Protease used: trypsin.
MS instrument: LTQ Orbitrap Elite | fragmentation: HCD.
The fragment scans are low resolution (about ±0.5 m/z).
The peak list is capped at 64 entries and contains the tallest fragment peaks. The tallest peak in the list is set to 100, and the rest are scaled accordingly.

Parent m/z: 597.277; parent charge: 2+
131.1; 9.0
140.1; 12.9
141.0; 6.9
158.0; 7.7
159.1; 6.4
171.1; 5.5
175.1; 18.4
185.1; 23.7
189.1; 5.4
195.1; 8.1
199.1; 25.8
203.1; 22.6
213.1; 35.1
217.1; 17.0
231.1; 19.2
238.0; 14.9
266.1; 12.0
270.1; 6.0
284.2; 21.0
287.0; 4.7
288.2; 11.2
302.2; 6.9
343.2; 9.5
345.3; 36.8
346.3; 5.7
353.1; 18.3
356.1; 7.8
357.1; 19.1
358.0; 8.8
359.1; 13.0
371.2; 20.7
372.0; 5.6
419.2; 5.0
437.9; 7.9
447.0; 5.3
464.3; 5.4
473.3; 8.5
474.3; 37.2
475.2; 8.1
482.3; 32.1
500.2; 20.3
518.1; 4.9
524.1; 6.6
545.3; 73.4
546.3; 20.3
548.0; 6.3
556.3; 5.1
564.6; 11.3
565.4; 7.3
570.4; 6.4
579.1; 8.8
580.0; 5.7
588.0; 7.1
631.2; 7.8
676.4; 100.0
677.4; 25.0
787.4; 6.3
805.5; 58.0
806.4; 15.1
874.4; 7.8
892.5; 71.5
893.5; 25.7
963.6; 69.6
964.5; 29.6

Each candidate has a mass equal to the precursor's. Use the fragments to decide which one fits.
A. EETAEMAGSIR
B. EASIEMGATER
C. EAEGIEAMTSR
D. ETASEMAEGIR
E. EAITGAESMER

D; ETASEMAEGIR.

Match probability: 99%
Ions assigned: 175.1 = y1; 288.2 = y2; 345.3 = y3; 474.3 = y4; 545.3 = y5; 676.4 = y6; 805.5 = y7; 892.5 = y8; 963.6 = y9; 482.3 = y9(2+); 231.1 = b2; 302.2 = b3; 518.1 = b5; 158.0 = y1-NH3; 270.1 = y2-H2O; 787.4 = y7-H2O; 874.4 = y8-H2O; 213.1 = b2-H2O; 284.2 = b3-H2O; 371.2 = b4-H2O; 500.2 = b5-H2O; 631.2 = b6-H2O; 203.1 = a2; 372.0 = b4-H2O iso1; 475.2 = y4 iso1; 546.3 = y5 iso1; 677.4 = y6 iso1; 806.4 = y7 iso1; 893.5 = y8 iso1; 964.5 = y9 iso1